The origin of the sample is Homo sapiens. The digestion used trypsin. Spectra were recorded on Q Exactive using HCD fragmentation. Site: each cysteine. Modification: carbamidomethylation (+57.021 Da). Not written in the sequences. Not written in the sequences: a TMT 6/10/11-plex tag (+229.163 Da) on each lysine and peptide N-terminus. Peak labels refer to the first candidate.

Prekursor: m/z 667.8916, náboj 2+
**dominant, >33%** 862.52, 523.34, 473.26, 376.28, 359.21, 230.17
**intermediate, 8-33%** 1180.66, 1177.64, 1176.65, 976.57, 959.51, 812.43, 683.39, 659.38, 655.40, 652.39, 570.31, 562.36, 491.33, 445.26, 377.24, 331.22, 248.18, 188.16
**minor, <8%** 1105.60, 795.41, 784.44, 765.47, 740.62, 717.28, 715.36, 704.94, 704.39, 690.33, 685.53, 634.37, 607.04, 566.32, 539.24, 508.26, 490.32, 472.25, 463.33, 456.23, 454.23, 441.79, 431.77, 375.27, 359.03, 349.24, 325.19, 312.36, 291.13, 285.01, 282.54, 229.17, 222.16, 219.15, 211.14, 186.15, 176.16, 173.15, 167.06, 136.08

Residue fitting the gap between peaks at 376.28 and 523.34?
The interval measures 147.06 and matches phenylalanine (F), residue mass 147.07.

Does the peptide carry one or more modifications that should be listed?
Yes, record deamidation on Q5.

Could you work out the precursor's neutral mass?
Computed: 1333.769 Da. Method: (m/z − 1.00728) × 2.

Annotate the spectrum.
376.28 -> y1, 523.34 -> y2, 652.39 -> y3, 765.47 -> y4, 862.52 -> y5, 431.77 -> y5(2+), 976.57 -> y6, 359.21 -> b1, 473.26 -> b2, 570.31 -> b3, 683.39 -> b4, 812.43 -> b5, 634.37 -> y3-18, 456.23 -> b2-17, 795.41 -> b5-17, 331.22 -> a1, 445.26 -> a2, 655.40 -> a4, 784.44 -> a5, 659.38 -> parent-17(2+), 211.14 -> internal-PL, 325.19 -> internal-NPL, 454.23 -> internal-NPLQ[Deamidated], 230.17 -> cleaved tag

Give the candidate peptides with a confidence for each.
{"ENPLQ[Deamidated]FK": "99%"}